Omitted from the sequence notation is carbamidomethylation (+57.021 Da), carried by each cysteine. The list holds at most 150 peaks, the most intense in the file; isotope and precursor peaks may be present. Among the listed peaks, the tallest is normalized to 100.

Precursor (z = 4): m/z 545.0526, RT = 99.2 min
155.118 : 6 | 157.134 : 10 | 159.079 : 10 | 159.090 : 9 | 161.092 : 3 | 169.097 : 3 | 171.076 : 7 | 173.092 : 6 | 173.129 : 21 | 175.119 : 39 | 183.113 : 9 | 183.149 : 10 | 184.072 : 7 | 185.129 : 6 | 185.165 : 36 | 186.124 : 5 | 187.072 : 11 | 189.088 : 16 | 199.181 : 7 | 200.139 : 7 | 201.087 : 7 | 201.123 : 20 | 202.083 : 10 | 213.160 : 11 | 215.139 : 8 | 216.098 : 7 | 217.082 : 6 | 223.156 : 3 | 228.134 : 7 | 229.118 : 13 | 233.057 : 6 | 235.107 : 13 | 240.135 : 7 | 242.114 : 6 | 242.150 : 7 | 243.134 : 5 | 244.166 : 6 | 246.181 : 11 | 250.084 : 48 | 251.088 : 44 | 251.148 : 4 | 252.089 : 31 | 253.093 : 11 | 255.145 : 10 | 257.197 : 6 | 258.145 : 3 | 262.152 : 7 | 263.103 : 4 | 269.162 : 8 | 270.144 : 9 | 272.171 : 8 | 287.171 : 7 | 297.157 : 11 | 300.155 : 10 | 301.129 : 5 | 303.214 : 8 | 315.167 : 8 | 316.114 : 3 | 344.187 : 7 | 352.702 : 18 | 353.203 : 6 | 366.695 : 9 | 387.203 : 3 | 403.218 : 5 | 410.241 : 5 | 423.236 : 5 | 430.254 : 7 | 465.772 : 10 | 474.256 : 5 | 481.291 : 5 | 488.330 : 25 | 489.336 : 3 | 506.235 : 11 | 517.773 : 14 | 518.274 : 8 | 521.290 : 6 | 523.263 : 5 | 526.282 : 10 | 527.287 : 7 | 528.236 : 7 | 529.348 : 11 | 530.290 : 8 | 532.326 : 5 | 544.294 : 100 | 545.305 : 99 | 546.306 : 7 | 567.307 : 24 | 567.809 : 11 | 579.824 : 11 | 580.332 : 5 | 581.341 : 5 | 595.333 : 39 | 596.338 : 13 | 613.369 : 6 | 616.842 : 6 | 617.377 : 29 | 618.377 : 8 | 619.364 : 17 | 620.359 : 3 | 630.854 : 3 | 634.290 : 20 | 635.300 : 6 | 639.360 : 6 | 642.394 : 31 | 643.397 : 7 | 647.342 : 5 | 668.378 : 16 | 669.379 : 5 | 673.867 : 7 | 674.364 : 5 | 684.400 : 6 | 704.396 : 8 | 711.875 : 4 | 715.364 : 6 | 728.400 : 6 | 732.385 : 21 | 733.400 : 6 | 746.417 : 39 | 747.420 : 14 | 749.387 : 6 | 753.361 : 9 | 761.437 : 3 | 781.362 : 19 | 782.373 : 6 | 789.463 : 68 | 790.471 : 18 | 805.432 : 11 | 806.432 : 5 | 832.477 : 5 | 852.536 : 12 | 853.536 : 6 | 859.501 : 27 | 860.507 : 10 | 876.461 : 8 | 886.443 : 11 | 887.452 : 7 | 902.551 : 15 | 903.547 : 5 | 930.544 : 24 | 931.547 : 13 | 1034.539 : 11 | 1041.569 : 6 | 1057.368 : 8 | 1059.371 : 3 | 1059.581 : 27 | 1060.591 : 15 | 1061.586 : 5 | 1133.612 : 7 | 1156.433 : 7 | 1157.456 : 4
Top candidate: KKLQDFASTVEALEEGKKR (confident)
Modified residues: none | Mass error: -1.8 ppm | Intensity explained: 22% | Cleavages seen: 12 of 18 | Protein match: Myosin-11 (MYH11, P35749) | Protein positions: 1378-1396 | Organism: Homo sapiens | Neutral mass: 2176.181 Da | Residues whose order the peaks leave open: L3-D5, F6-A7, S8-T9, G16-K17
Peak annotations:
- y1, 175.119
- y2, 303.214
- y4, 488.330
- y5, 617.377
- y6, 746.417
- y7, 859.501
- y7²⁺, 430.254
- y7³⁺, 287.171
- y8, 930.544
- y8²⁺, 465.772
- y9, 1059.581
- y9²⁺, 530.290
- y10²⁺, 579.824
- y12²⁺, 673.867
- b2, 257.197
- b5, 613.369
- y6-H2O, 728.400
- y9-H2O, 1041.569
- y9-H2O²⁺, 521.290
- EGK-H2O internal, 297.157
- VEA internal, 300.155
- EGK internal, 315.167
- EEG internal, 316.114
- y4+i, 489.336
- y5+i, 618.377
- y12²⁺+i, 674.364
- y6+i, 747.420
- y7+i, 860.507
- y8+i, 931.547
- y9+i, 1060.591
- y9+2i, 1061.586

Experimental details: In terms of species, the sample is from Homo sapiens. Protease for the digest: trypsin. The fragmentation method was HCD.